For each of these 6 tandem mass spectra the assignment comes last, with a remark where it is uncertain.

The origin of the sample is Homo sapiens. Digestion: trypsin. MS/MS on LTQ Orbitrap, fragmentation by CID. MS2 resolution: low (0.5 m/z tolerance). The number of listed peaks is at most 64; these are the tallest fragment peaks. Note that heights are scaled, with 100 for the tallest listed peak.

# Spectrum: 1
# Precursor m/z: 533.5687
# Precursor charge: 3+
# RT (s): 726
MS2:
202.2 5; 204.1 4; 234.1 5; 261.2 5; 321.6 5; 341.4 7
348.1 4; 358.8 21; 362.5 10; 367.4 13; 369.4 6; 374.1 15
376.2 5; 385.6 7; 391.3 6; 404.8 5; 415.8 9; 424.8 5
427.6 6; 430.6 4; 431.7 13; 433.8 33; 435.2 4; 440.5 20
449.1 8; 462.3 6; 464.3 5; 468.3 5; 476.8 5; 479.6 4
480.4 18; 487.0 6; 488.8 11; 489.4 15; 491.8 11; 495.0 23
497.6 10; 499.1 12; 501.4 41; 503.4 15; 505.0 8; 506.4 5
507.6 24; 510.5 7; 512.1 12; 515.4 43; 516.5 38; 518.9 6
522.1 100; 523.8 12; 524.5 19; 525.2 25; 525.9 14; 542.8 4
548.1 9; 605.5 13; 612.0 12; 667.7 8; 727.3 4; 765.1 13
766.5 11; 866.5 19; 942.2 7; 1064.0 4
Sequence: not identified

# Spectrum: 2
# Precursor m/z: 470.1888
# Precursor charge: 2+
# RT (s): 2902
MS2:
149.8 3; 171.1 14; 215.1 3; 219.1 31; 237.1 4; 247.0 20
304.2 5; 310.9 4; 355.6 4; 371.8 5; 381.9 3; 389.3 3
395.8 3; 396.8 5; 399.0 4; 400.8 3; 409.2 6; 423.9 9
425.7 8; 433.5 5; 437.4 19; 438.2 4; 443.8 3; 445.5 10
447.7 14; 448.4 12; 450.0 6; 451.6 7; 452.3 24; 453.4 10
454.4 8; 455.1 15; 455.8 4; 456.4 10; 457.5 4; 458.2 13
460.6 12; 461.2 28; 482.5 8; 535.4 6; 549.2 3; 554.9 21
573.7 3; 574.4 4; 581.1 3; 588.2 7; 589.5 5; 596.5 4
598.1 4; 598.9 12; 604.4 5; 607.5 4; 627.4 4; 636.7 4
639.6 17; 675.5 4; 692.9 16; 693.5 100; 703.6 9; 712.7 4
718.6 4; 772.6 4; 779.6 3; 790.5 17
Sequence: DMGYHVSM
Match confidence: 90%
Residues the ladder does not order: D1-M2, Y4-H5
Assigned peaks: a(2) at 219.1, y(2) at 237.1, b(2) at 247.0, b(3) at 304.2, precursor-H2O++ at 461.2, b(5) at 604.4, y(6) at 693.5, b(6) at 703.6, b(7) at 790.5

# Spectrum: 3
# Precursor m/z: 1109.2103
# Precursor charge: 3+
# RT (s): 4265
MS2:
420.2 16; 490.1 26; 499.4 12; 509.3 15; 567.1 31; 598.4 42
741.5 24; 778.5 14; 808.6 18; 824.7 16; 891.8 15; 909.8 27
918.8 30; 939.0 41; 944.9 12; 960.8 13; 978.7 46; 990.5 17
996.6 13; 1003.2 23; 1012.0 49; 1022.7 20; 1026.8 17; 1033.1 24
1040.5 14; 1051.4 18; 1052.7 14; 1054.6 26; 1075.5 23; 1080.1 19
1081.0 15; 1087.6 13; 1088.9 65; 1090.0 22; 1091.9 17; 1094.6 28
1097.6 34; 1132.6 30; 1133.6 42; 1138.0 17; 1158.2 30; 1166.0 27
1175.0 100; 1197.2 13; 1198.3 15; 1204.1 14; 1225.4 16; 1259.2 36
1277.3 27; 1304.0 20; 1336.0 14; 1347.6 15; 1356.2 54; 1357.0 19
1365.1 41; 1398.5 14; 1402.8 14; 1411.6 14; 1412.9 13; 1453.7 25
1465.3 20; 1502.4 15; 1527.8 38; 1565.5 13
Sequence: SEGTFGIHVAENPSIQLLEGNPGPPADPDGGPR
Match confidence: 75%
Assigned peaks: y(12)++ at 567.1, y(6) at 598.4, y(10) at 978.7, b(19)-H2O++ at 1003.2, b(19)++ at 1012.0, b(20)++ at 1040.5, b(21)-H2O++ at 1088.9, b(21)++ at 1097.6, y(12) at 1132.6, b(23)++ at 1175.0, b(27)++ at 1365.1, y(28)++ at 1402.8, b(31)++ at 1527.8

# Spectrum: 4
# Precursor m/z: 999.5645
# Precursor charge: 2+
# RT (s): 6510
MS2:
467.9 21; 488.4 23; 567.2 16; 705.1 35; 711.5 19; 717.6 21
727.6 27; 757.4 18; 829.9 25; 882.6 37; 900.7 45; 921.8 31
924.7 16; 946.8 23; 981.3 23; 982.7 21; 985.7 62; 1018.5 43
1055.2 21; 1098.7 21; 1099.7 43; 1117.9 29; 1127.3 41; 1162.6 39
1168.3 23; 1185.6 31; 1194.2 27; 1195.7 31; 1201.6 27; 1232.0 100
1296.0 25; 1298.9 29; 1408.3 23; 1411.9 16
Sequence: PSSVDTLLSPTALIDSILR
Match confidence: 80%
Assigned peaks: y(4) at 488.4, y(14)++ at 757.4, y(7) at 829.9, b(9)-H2O or y(8)-H2O at 882.6, y(8) at 900.7, b(11) or y(10) at 1098.7, y(11) at 1185.6, y(12) at 1298.9, y(13) at 1411.9

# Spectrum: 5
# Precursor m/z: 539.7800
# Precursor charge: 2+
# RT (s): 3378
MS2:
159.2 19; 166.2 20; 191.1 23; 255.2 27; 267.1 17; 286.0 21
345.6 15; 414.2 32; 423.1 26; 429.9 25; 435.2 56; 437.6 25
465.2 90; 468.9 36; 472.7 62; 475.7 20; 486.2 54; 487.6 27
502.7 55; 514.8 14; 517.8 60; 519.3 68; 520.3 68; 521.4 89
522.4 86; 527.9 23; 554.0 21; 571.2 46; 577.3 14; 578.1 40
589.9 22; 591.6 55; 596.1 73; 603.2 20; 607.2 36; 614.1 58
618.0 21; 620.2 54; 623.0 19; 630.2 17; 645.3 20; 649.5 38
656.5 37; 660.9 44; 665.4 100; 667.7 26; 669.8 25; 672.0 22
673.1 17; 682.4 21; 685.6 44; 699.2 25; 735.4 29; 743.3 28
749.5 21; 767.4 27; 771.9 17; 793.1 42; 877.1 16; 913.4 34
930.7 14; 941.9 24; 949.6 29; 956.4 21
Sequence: AITGASLADIM(+15.99)
Match confidence: 98%
Residues the ladder does not order: A1-T3, G4-A5, A8-I10
Assigned peaks: y(1) at 166.2, b(3) at 286.0, b(5) at 414.2, y(4) at 465.2, y(5) at 578.1, b(7) at 614.1, y(6) at 665.4, y(8) at 793.1, b(10) at 913.4

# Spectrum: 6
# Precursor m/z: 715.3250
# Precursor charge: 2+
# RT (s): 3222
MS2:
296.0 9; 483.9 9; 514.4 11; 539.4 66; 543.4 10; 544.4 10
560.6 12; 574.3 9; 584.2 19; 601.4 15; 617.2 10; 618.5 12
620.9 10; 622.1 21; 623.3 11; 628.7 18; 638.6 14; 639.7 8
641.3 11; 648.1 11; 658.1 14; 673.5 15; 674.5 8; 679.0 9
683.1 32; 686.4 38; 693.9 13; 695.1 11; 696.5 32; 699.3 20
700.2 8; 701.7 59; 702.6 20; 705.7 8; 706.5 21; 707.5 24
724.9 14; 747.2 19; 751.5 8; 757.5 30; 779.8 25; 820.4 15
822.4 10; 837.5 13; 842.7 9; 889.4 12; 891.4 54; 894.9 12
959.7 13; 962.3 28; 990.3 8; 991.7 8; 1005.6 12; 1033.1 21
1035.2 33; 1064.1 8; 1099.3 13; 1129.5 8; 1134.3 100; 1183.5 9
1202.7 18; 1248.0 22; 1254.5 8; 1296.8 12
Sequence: AVPEAAAM(+15.99)DYVGGY
Match confidence: 99%
Residues the ladder does not order: A1-A5, D9-V11, G12-Y14
Assigned peaks: y(3) at 296.0, b(6) at 539.4, y(6) at 673.5, y(6) isotope at 674.5, precursor-H2O++ at 706.5, b(8) at 757.5, y(7) at 820.4, y(8) at 891.4, y(9) at 962.3, b(11) at 1134.3